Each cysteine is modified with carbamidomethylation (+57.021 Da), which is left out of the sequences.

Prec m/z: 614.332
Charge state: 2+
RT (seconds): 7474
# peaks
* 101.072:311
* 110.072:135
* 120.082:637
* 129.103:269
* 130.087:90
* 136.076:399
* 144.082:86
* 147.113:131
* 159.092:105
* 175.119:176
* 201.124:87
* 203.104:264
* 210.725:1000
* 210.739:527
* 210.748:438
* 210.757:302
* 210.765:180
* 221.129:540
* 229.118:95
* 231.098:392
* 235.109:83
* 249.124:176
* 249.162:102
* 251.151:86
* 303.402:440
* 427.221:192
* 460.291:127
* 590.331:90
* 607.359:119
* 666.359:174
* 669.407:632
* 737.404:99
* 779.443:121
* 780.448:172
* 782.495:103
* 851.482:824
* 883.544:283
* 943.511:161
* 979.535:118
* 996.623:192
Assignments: 175.119 (y1); 460.291 (y4); 607.359 (y5); 851.482 (y7); 979.535 (y8); 249.124 (b2); 590.331 (y5-NH3); 737.404 (y6-NH3); 221.129 (a2); 101.072 (Q immonium); 120.082 (F immonium)
Peptide candidates:
* TFQPFFVSVR (prob. 99%)
PTMs: none; Formula: C60H86N14O14; Calculated monoisotopic mass: 1226.6448 Da; Backbone bonds with an ion: 5 of 9; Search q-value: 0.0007; Observed mass: 1226.649 Da

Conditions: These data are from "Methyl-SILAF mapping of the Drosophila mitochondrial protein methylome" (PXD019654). The sample under study is from Drosophila melanogaster. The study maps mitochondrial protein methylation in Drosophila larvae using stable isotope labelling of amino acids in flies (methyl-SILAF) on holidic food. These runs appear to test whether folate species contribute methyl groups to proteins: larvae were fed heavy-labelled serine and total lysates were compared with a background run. Protease used: trypsin. The fragments were produced by HCD.